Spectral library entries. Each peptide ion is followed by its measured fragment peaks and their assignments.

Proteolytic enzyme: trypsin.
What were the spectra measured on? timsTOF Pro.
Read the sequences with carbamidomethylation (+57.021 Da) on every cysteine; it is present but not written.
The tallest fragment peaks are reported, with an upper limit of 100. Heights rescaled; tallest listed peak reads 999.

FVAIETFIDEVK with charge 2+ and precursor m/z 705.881
- 219.147 | 275 <a2>
- 234.167 | 40
- 247.143 | 77 <b2>
- 261.159 | 24 <int. FI>
- 288.212 | 31
- 318.180 | 195 <b3>
- 326.168 | 109
- 339.163 | 40
- 357.162 | 45
- 358.157 | 46 <int. IDE>
- 358.172 | 35
- 370.192 | 35
- 374.157 | 24
- 378.163 | 36 <int. ETF>
- 385.247 | 56
- 411.201 | 25
- 412.134 | 31
- 415.224 | 94
- 417.257 | 26
- 417.283 | 38
- 420.223 | 31
- 423.245 | 42
- 431.269 | 31
- 432.258 | 33
- 445.242 | 56
- 446.226 | 28
- 447.220 | 69
- 457.213 | 35
- 464.248 | 56
- 473.958 | 27
- 477.236 | 57 <int. TFID>
- 479.245 | 40
- 483.745 | 55
- 485.238 | 29
- 486.232 | 42
- 490.258 | 83
- 490.278 | 25
- 491.252 | 47 <int. IETF>
- 492.253 | 72
- 496.273 | 31
- 504.246 | 25
- 506.234 | 42
- 507.315 | 49
- 529.309 | 36
- 544.280 | 84
- 555.782 | 43
- 564.289 | 32
- 564.326 | 31
- 570.244 | 29
- 572.800 | 44
- 583.319 | 46
- 584.290 | 28
- 589.260 | 51
- 603.332 | 253 <y5>
- 604.223 | 39
- 612.333 | 31
- 632.308 | 31
- 635.337 | 30
- 637.339 | 58
- 641.272 | 33
- 647.359 | 51
- 657.354 | 42
- 657.403 | 31
- 662.352 | 36
- 675.373 | 31
- 675.773 | 25
- 689.271 | 31
- 689.419 | 24
- 693.346 | 27
- 696.343 | 34
- 717.309 | 31
- 718.387 | 29
- 735.322 | 103
- 750.402 | 188 <y6>
- 761.362 | 41
- 763.396 | 29
- 770.375 | 53
- 774.435 | 25
- 776.394 | 26
- 790.403 | 73
- 833.567 | 35
- 842.404 | 31
- 851.450 | 649 <y7>
- 861.435 | 25
- 862.422 | 43
- 865.464 | 38
- 870.354 | 27
- 903.454 | 31
- 905.438 | 25
- 920.436 | 31
- 932.467 | 24
- 962.481 | 104 <y8-H2O>
- 980.485 | 999 <y8>
- 981.633 | 30
- 1000.573 | 28
- 1013.510 | 26
- 1019.518 | 29
- 1093.575 | 296 <y9>
- 1164.608 | 966 <y10>
- 1264.711 | 41
Estimated confidence: 99%

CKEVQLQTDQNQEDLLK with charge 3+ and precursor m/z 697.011
- 256.161 | 287
- 257.115 | 216
- 289.132 | 254 <b2>
- 311.117 | 412
- 351.174 | 300
- 357.174 | 316 <int. EVQ>
- 358.216 | 187
- 369.162 | 187
- 372.146 | 304
- 373.288 | 341 <y3>
- 379.694 | 287 <b6 2+>
- 418.172 | 491 <b3>
- 433.588 | 404
- 440.248 | 187
- 454.263 | 191
- 476.735 | 283
- 483.179 | 225
- 486.214 | 191
- 487.261 | 270
- 502.745 | 229
- 512.173 | 233
- 515.241 | 212
- 517.236 | 275 <b4>
- 518.232 | 221
- 520.229 | 191
- 527.497 | 275
- 528.760 | 216
- 529.215 | 204
- 534.760 | 341
- 541.642 | 212
- 542.600 | 204
- 551.994 | 221
- 552.762 | 208
- 569.296 | 383
- 569.917 | 283
- 578.599 | 287
- 581.182 | 204
- 586.540 | 204
- 587.231 | 254
- 594.274 | 216
- 600.338 | 221
- 603.810 | 237
- 617.431 | 187
- 617.579 | 258
- 618.353 | 233
- 625.087 | 191
- 628.271 | 470 <b5-NH3>
- 630.268 | 187
- 643.121 | 346
- 643.282 | 196
- 645.300 | 791 <b5>
- 657.330 | 208 <y11-H2O 2+>
- 657.815 | 645 <y11-NH3 2+>
- 659.942 | 212
- 665.282 | 279
- 668.810 | 208
- 676.332 | 354
- 681.898 | 275
- 685.339 | 191
- 689.159 | 291
- 691.007 | 416 <prec-H2O 3+>
- 694.272 | 187
- 695.229 | 200
- 706.871 | 416
- 708.312 | 204
- 721.290 | 200
- 727.846 | 325 <b12-H2O 2+>
- 728.431 | 212
- 730.292 | 254
- 741.377 | 524
- 742.711 | 254
- 745.413 | 687 <y6>
- 757.329 | 250
- 758.386 | 833 <b6>
- 761.410 | 200
- 766.345 | 191
- 769.809 | 237
- 771.732 | 316
- 774.360 | 216
- 775.860 | 191
- 801.371 | 187 <b13 2+>
- 805.850 | 250
- 823.694 | 233
- 844.347 | 216
- 859.451 | 999 <y7>
- 862.389 | 216
- 884.411 | 200
- 886.331 | 233
- 886.448 | 229 <b7>
- 918.927 | 320
- 922.911 | 191
- 941.408 | 275
- 970.482 | 978 <b8-NH3>
- 987.516 | 216 <y8>
- 1025.332 | 200
- 1078.528 | 291
- 1102.537 | 366 <b9>
- 1103.522 | 216
- 1203.624 | 279
- 1204.580 | 599
Estimated confidence: 99%